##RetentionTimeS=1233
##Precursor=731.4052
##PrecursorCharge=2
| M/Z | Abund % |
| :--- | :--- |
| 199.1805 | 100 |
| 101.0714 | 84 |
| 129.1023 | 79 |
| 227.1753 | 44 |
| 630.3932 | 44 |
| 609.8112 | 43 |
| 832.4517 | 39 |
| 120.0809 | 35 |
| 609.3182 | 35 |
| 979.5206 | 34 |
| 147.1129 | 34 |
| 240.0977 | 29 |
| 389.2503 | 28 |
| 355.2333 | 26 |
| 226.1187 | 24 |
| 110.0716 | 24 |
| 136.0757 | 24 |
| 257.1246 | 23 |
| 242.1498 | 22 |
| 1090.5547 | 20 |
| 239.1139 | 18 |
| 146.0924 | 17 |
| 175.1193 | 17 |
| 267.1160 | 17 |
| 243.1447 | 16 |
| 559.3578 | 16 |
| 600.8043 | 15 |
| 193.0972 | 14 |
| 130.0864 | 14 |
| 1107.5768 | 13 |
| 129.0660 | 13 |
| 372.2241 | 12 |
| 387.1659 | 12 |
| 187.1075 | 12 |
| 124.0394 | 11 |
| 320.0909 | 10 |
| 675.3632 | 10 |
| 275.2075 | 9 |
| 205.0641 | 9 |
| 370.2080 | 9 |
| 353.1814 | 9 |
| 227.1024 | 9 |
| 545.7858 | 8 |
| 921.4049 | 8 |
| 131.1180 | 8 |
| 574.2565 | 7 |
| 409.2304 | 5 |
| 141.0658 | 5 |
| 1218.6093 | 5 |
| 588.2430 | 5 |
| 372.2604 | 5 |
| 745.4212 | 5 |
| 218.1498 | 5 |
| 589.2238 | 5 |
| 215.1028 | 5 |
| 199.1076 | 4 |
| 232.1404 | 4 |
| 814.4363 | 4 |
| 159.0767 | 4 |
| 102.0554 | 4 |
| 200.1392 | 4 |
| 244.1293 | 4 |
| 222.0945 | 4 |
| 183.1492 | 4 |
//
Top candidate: LLQQFSDAGINKK, very strong
PTMs: none | Chemical formula: C65H108N18O20 | Error: -2.0 ppm | Bond coverage: 10 of 12 | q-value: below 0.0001 | From protein: Translation initiation factor IF-2 (infB, B6ENE2) | Protein positions: 20-32 | Protein's organism: Aliivibrio salmonicida | Neutral mass: 1460.796 Da | Residues the ladder does not order: G9-I10
Assignments: {"Q immonium": 101.07, "F immonium": 120.08, "int(AG)": 129.07, "y1-H2O": 129.10, "y1-NH3": 130.09, "y1": 147.11, "a2": 199.18, "b2": 227.18, "int(LQ)": 242.15, "int(NK)": 243.14, "int(QQ)": 257.12, "y2": 275.21, "b3": 355.23, "int(LQQ)": 370.21, "y3-NH3": 372.22, "y3": 389.25, "y5": 559.36, "y11-H2O++": 609.32, "y11-NH3++": 609.81, "y6": 630.39, "y7": 745.42, "y8-H2O": 814.44, "y8": 832.45, "y9": 979.52, "y10-NH3": 1090.55, "y10": 1107.58, "y11-NH3": 1218.61}

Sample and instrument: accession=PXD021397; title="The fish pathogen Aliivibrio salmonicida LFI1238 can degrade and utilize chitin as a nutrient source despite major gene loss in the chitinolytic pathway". The sample analysed here came from Aliivibrio salmonicida LFI1238. Sample details: strain: LFI1238; medium: minimal medium with 1% beta-chitin as sole carbon source; time: mid-exponential phase. The proteins were cleaved with trypsin. Spectra from Q Exactive, fragmentation method HCD.